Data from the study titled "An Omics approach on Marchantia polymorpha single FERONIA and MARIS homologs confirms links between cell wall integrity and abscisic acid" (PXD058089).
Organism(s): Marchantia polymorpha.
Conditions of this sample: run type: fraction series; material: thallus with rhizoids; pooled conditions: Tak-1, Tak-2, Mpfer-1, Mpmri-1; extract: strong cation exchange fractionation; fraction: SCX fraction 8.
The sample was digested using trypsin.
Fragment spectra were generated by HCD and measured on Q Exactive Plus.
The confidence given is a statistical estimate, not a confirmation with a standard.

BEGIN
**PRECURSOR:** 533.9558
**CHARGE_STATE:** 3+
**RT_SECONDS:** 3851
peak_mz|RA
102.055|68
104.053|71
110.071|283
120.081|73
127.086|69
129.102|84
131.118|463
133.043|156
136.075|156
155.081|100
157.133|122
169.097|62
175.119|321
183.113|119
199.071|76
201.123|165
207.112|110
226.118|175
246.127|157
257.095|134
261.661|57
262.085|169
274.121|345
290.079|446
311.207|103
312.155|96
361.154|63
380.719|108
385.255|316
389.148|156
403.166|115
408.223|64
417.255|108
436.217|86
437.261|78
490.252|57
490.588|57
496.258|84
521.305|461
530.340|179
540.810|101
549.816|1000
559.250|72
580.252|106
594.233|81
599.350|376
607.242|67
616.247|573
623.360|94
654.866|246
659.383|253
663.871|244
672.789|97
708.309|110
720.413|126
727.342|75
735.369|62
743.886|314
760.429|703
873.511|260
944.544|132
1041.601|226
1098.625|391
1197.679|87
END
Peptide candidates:
#1 IC[+57.0215]EVGPALTELNKR, very high
Mods: carbamidomethylation on C2; Monoisotopic mass: 1598.8450 Da; Cleavages seen: 12 of 13; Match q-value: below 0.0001; Residues whose order the peaks leave open: N12-K13
Fragment ions: imm(E) (102.055) | int(GP-CO) (127.086) | imm(C(cam)) (133.043) | int(GP) (155.081) | int(PA) (169.097) | y1+ (175.119) | int(GPA) (226.118) | a2+ (246.127) | int(C[+57.0215]E-CO) (262.085) | b2+ (274.121) | int(C[+57.0215]E) (290.079) | y6++ (380.719) | int(C[+57.0215]EV) (389.148) | b3+ (403.166) | y3+ (417.255) | y7++ (437.261) | y13+++ (496.258) | y9++ (521.305) | y4+ (530.340) | y10-H2O++ (540.810) | y10++ (549.816) | b5+ (559.250) | y11++ (599.350) | y12-H2O++ (654.866) | y5+ (659.383) | y12++ (663.871) | b7+ (727.342) | y13-NH3++ (735.369) | y13++ (743.886) | y6+ (760.429) | y7+ (873.511) | y8+ (944.544) | y9+ (1041.601) | y10+ (1098.625)